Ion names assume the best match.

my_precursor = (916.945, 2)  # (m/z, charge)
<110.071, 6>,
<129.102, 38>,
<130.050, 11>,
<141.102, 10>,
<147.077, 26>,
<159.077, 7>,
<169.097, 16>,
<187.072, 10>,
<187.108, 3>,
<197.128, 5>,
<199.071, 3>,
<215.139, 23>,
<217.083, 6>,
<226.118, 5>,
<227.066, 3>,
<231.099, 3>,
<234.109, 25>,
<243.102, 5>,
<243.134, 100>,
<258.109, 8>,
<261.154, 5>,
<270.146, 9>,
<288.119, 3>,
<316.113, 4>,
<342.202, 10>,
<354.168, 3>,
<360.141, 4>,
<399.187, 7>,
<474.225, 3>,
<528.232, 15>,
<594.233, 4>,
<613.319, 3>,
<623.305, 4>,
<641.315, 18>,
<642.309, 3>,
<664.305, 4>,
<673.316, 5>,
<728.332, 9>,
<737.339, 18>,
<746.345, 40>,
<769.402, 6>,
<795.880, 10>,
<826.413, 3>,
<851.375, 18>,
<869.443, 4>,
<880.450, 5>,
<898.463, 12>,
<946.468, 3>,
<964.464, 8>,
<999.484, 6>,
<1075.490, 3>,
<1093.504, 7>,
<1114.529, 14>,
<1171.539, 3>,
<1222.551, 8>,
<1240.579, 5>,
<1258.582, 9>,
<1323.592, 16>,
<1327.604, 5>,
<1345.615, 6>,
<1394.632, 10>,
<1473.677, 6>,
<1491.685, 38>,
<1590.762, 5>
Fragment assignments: 147.077 is y1+ +Q, 234.109 is y2+ +S, 594.233 is y6+, 851.375 is y8+ +KE, 964.464 is y9+ +I, 1093.504 is y10+ +E, 1222.551 is y11+ +E, 1323.592 is y12+ +T, 1394.632 is y13+ +A, 1491.685 is y14+ +P, 746.345 is y14++, 1590.762 is y15+ +V, 795.880 is y15++, 243.134 is b2+ +LE, 342.202 is b3+ +V, 130.050 is y1-NH3+, 217.083 is y2-NH3+, 474.225 is y9-NH3++, 1075.490 is y10-H2O+, 1473.677 is y14-H2O+, 737.339 is y14-H2O++, 215.139 is a2+, 141.102 is int(PA-CO), 169.097 is int(PA), 197.128 is int(VP), 231.099 is int(TE), 270.146 is int(PAT), 360.141 is int(TEE), 399.187 is int(PATE), 528.232 is int(PATEE), 641.315 is int(PATEEI)
Best candidate: LEVPATEEIKETDGSSQ
ID confidence: firm
Modified residues: none
Calculated mass: 1831.8687 Da
Intensity explained: 69%
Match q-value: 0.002
Observed mass: 1831.875 Da

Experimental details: The sample originates from Homo sapiens. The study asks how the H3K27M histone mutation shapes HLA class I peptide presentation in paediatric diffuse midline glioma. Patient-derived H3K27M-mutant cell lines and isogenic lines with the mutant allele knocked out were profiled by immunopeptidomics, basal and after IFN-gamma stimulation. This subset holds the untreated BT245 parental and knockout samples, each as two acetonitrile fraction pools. Cell pellets lysed in CHAPS buffer; HLA-I complexes immunoprecipitated with W6/32 on magnetic protein A beads; acid elution, C18 cleanup, stepwise acetonitrile fractions pooled into three pools; nanoLC C18 90-min gradient, Orbitrap Exploris 480 DDA, HCD. Conditions of this sample: strain: BT245; material: cells; genotype: H3K27M knockout (mutant H3F3A allele disrupted); health: diffuse midline glioma, H3K27-altered; treatment: untreated; medium: tumour stem medium; extract: HLA class I immunoprecipitation (W6/32). Was there a digestion step? No, the peptides were measured without protease treatment. Spectra were acquired by HCD fragmentation; the instrument was Orbitrap Exploris 480.